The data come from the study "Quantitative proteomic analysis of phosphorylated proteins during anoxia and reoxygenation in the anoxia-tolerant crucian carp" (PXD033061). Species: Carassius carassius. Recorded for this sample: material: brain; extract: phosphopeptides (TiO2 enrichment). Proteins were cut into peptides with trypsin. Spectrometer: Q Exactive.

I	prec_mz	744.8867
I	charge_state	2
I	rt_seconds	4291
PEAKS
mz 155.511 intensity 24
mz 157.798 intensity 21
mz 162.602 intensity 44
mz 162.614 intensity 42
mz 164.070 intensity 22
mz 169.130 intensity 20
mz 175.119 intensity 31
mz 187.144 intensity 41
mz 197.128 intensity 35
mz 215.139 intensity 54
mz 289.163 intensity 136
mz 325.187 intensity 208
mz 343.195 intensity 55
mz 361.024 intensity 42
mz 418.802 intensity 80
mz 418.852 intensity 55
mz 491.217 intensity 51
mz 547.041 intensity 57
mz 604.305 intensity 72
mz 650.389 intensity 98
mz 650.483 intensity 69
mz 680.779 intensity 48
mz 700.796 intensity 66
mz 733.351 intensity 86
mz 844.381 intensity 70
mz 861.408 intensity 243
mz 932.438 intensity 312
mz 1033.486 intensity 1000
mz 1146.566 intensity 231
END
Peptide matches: {"GAITITAQELSDNR": "99%"}
Formula: C61H105N19O24
Monoisotopic mass: 1487.7580 Da
Mass error: +0.6 ppm
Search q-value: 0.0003
Precursor neutral mass: 1487.759 Da
Order not fixed by the main ion series: G1-T4, S11-D12
Annotation: 175.119 (y1+) | 289.163 (y2+) | 491.217 (y4+) | 604.305 (y5+) | 733.351 (y6+) | 861.408 (y7+) | 932.438 (y8+) | 1033.486 (y9+) | 1146.566 (y10+) | 343.195 (b4+) | 844.381 (y7-NH3+) | 325.187 (b4-H2O+) | 187.144 (int. IT-CO) | 197.128 (int. IT-H2O) | 215.139 (int. IT)